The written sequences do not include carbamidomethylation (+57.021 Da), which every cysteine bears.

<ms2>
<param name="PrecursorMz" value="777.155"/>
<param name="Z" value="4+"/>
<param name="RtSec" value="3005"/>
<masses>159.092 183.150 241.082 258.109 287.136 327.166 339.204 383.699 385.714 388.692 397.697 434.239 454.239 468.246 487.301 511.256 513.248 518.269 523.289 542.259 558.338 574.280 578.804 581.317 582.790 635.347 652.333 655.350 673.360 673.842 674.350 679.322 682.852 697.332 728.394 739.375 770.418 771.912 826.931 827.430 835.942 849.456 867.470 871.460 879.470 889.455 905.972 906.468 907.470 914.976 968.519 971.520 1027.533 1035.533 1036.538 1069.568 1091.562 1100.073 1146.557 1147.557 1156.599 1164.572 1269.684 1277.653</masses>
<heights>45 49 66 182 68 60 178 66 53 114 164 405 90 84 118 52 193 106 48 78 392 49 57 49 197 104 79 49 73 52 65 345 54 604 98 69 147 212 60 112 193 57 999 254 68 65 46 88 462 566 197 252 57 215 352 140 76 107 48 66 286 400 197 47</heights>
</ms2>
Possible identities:
* PWQTPSPLQELSAQSSVLSTTPPDAPSRK 55%
* WPQTPSPLQELSAQSSVLSTTPPDAPSRK 20%
Two adjacent residues could be the other way round.
Peak assignments (first sequence):
| m/z | ion |
|---|---|
| 487.30 | y4 |
| 558.34 | y5 |
| 673.36 | y6 |
| 770.42 | y7 |
| 385.71 | y7^2 |
| 867.47 | y8 |
| 434.24 | y8^2 |
| 968.52 | y9 |
| 1069.57 | y10 |
| 1156.60 | y11 |
| 578.80 | y11^2 |
| 1269.68 | y12 |
| 635.35 | y12^2 |
| 728.39 | y14^2 |
| 771.91 | y15^2 |
| 835.94 | y16^2 |
| 871.46 | y17^2 |
| 914.98 | y18^2 |
| 971.52 | y19^2 |
| 1100.07 | y21^2 |
| 513.25 | b4 |
| 697.33 | b6 |
| 907.47 | b8 |
| 1035.53 | b9 |
| 1164.57 | b10 |
| 1277.65 | b11 |
| 655.35 | y6-H2O |
| 849.46 | y8-H2O |
| 826.93 | y16-H2O^2 |
| 827.43 | y16-NH3^2 |
| 905.97 | y18-H2O^2 |
| 906.47 | y18-NH3^2 |
| 1027.53 | y20-NH3^2 |
| 1091.56 | y21-NH3^2 |
| 679.32 | b6-H2O |
| 889.46 | b8-H2O |
| 1146.56 | b10-H2O |
| 879.47 | a8 |
| 258.11 | int(QE) |
| 287.14 | int(SAQ) |
| 327.17 | int(QTP) |
| 339.20 | int(PLQ) |
| 468.25 | int(PLQE) |
| 523.29 | int(PSPLQ) |
| 652.33 | int(PSPLQE) |
| 159.09 | W immonium |
| 1147.56 | b10-H2O+i |

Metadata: The sample was taken from Homo sapiens. Digestion of the proteins employed trypsin. Note that fragmentation was by HCD.